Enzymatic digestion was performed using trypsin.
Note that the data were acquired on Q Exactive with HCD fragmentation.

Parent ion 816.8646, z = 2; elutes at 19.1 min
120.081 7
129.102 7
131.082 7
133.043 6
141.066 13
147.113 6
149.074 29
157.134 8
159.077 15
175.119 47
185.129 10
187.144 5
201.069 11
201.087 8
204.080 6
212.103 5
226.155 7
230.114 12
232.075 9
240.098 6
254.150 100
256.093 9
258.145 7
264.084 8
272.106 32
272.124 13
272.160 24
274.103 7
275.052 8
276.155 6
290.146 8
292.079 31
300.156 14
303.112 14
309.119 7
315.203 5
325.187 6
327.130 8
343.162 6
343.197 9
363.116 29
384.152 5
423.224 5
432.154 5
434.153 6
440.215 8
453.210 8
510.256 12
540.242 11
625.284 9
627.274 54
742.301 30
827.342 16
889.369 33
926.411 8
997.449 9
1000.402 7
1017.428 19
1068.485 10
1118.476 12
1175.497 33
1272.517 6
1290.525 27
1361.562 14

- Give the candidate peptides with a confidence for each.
  GTLADGTQFDSSYDR - 99%

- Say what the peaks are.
  175.119: y1
290.146: y2
453.210: y3
540.242: y4
627.274: y5
742.301: y6
889.369: y7
1017.428: y8
1118.476: y9
1175.497: y10
1290.525: y11
1361.562: y12
159.077: b2
272.160: b3
343.197: b4
1000.402: y8-NH3
1272.517: y11-H2O
141.066: b2-H2O
254.150: b3-H2O
325.187: b4-H2O
440.215: b5-H2O
131.082: a2
315.203: a4
157.134: int LA-CO
185.129: int LA
212.103: int TQ-H2O
230.114: int TQ
256.093: int DGT-H2O
274.103: int DGT
300.156: int LAD
120.081: Imm-F
Apparently also in the isolation window: MC[+57.0215]AAEAAVSDDSFEK, charge 2, m/z 815.84; its peaks: y1 147.113, y2 276.155, b2 292.079, b3 363.116, y3 423.224, b4 434.153, y4 510.256, y5 625.284, y7 827.342, y8 926.411, y9 997.449, y10 1068.485